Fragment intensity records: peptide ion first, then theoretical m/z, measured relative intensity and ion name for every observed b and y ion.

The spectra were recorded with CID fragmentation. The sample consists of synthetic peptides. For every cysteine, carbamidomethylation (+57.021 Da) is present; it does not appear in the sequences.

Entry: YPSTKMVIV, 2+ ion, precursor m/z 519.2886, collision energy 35
231.170[20] = y2
261.123[28] = b2
289.153[1] = b5^2
295.191[1] = y5^2
330.239[1] = y3
348.155[3] = b3
354.673[1] = b6^2
389.231[1] = y7^2
404.207[8] = b7^2
437.757[98] = y8^2
449.203[3] = b4
460.749[100] = b8^2
577.298[5] = b5
589.374[4] = y5
690.422[11] = y6
708.339[5] = b6
777.454[48] = y7
807.407[48] = b7
874.507[10] = y8
920.491[42] = b8

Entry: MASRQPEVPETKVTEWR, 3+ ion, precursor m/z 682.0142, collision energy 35
203.085[1] = b2
290.117[1] = b3
296.148[1] = y4^2
361.198[29] = y2
400.690[1] = b7^2
446.218[3] = b4
450.224[3] = b8^2
460.253[10] = y7^2
490.241[4] = y3
498.750[3] = b9^2
563.271[5] = b10^2
573.301[51] = y9^2
574.277[14] = b5
591.289[17] = y4
613.795[3] = b11^2
622.835[35] = y10^2
671.329[2] = b6
677.843[1] = b12^2
690.357[23] = y5
727.377[8] = b13^2
735.883[1] = y12^2
777.901[2] = b14^2
800.372[34] = b7
818.452[8] = y6
842.422[25] = b15^2
877.963[2] = y14^2
899.440[100] = b8
919.500[9] = y7
921.479[8] = y15^2
935.462[3] = b16^2
956.997[4] = y16^2
996.493[1] = b9
1048.542[3] = y8
1125.536[10] = b10
1145.595[14] = y9
1226.583[4] = b11
1244.663[1] = y10
1354.678[1] = b12
1453.747[1] = b13

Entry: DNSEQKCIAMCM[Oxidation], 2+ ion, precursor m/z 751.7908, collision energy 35
230.077[1] = b2
317.109[1] = b3
326.084[64] = y2
351.656[1] = b6^2
446.152[4] = b4
457.124[64] = y3
465.189[1] = y7^2
488.214[4] = b8^2
523.732[5] = b9^2
528.161[64] = y4
529.219[13] = y8^2
574.210[13] = b5
589.252[8] = b10^2
593.740[5] = y9^2
637.256[23] = y10^2
641.246[27] = y5
669.268[35] = b11^2
702.305[84] = b6
801.276[22] = y6
862.336[12] = b7
929.371[20] = y7
975.420[89] = b8
1046.457[89] = b9
1057.430[12] = y8
1177.498[100] = b10
1186.472[3] = y9
1273.504[1] = y10
1337.528[16] = b11